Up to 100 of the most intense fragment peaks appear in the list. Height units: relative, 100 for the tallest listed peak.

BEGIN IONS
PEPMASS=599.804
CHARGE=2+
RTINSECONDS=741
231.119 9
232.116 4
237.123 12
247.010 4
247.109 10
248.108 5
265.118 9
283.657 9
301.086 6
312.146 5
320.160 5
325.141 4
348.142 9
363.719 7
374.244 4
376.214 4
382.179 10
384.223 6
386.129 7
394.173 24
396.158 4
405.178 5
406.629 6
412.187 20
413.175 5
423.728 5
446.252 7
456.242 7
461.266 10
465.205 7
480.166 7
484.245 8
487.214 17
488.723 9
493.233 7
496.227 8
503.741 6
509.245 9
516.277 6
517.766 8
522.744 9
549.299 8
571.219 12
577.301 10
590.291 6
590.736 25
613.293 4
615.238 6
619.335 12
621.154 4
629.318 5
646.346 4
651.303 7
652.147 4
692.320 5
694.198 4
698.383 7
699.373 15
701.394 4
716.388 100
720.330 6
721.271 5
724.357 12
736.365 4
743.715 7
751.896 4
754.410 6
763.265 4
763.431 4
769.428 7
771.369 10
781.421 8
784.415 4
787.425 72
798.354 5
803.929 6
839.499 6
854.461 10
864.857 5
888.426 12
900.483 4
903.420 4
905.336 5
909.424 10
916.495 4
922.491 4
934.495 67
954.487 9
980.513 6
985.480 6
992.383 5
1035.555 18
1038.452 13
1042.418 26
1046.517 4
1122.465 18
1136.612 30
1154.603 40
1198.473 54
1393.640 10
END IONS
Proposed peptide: YTFAPSASLNK [99%]
Modifications: none
Molecular formula: C55H83N13O17
Calculated mass: 1197.6030 Da
Matched intensity: 38%
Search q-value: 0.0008
Organism: Mus musculus
Order taken from the database: S6-A7, L9-K11
Fragment matches:
  237.123 a2
  247.109 b2-H2O
  265.118 b2
  320.160 TFA internal
  374.244 y3
  394.173 b3-H2O
  412.187 b3
  456.242 PSASL internal
  461.266 y4
  465.205 b4-H2O
  619.335 y6
  698.383 y7-H2O
  699.373 y7-NH3
  716.388 y7
  720.330 b7-H2O
  769.428 y8-H2O
  787.425 y8
  916.495 y9-H2O
  934.495 y9
  1035.555 y10

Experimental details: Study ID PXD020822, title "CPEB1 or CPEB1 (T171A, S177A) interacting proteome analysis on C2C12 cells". Origin (species): Mus musculus. enzyme=trypsin. Acquisition instrument: timsTOF Pro.